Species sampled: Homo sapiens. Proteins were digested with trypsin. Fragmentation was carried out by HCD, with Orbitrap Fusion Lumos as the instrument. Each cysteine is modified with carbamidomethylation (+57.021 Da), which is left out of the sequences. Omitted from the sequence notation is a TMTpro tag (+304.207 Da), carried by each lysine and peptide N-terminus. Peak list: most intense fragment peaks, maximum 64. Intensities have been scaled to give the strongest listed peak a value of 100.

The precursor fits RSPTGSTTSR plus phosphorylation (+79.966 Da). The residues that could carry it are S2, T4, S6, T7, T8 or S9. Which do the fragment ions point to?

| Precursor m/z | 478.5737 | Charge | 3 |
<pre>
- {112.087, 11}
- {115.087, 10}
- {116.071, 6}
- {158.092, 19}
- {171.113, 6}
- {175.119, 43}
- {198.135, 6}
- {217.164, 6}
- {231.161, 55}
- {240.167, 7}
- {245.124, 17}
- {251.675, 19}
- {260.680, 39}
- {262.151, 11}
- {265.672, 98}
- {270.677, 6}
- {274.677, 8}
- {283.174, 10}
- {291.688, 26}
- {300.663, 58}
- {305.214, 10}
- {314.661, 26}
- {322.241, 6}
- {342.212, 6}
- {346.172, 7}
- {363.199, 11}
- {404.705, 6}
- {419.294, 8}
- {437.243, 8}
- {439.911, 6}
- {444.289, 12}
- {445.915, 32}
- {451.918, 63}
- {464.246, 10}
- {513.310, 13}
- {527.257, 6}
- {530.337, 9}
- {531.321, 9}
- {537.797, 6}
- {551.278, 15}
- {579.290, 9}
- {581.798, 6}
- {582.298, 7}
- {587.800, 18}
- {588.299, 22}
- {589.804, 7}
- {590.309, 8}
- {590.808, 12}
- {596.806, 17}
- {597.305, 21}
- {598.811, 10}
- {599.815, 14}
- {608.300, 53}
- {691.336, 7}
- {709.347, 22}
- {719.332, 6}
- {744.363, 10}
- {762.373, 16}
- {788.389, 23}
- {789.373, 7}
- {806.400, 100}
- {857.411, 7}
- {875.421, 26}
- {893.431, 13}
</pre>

Compatible with b2^2 at 314.661, y7 at 709.347 and y8 at 806.400: S2. Not compatible: T4. b2^2 at 314.661, y6 at 608.300 and y8 at 806.400: consistent with S2, not with S6. S2, not T7, is consistent with b2^2 at 314.661, y6 at 608.300 and y8 at 806.400. Site: S2. Peptide: RS[Phospho]PTGSTTSR.

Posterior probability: 99%
Fragment matches: 175.119: y1; 262.151: y2; 363.199: y3; 464.246: y4; 551.278: y5; 608.300: y6; 709.347: y7; 806.400: y8; 231.161: b1^2; 314.661: b2^2; 158.092: y1-17; 245.124: y2-17; 346.172: y3-17; 691.336: y7-18; 788.389: y8-18; 789.373: y8-17; 875.421: y9-98; 530.337: b2-98; 265.672: b2-98^2; 404.705: b4-18^2; 527.257: b7-18^2; 537.797: b8-98^2; 445.915: precursor-98^3; 112.087: R-17 immonium; 305.214: whole tag